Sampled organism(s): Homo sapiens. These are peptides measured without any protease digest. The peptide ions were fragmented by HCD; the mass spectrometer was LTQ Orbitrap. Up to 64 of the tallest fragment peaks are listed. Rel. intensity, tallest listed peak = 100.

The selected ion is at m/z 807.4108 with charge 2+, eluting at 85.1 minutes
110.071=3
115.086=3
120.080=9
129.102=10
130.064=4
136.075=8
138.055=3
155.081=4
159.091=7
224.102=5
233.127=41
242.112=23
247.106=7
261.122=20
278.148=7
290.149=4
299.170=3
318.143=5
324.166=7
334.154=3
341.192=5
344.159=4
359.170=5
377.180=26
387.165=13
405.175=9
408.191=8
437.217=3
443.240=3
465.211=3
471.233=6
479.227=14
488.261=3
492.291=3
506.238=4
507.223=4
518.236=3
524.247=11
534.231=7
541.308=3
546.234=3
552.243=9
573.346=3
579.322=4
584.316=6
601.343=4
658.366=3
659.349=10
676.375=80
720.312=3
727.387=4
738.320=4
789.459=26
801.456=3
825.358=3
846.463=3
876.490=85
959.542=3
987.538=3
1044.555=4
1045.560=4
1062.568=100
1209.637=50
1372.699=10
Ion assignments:
492.291  y4+
579.322  y5+ +S
676.375  y6+ +P
789.459  y7+ +L
876.490  y8+ +S
1062.568  y9+ +W
1209.637  y10+ +F
1372.699  y11+ +Y
242.112  b3+ +SGP
405.175  b4+ +Y
552.243  b5+ +F
738.320  b6+ +W
825.358  b7+ +S
658.366  y6-H2O+
659.349  y6-NH3+
1044.555  y9-H2O+
224.102  b3-H2O+
387.165  b4-H2O+
534.231  b5-H2O+
720.312  b6-H2O+
377.180  a4+
524.247  a5+
155.081  int. GP
233.127  int. PY-CO
261.122  int. PY
318.143  int. GPY
334.154  int. FW
341.192  int. PSR
408.191  int. PYF
465.211  int. GPYF
488.261  int. PSRF
601.343  int. PSRFL
120.080  imm. F
136.075  imm. Y
159.091  imm. W
1045.560  y9-H2O+ isotope
Sequence: SGPYFWSLPSRFLG
P(correct): 0.99
Runners-up: none in contention
Modified residues: none
Chemical formula: C79H108N18O19
Calculated mass: 1612.8038 Da
Error: +2.0 ppm
Intensity explained: 83%
Cleavages seen: 8 of 13
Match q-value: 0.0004
Organism: Homo sapiens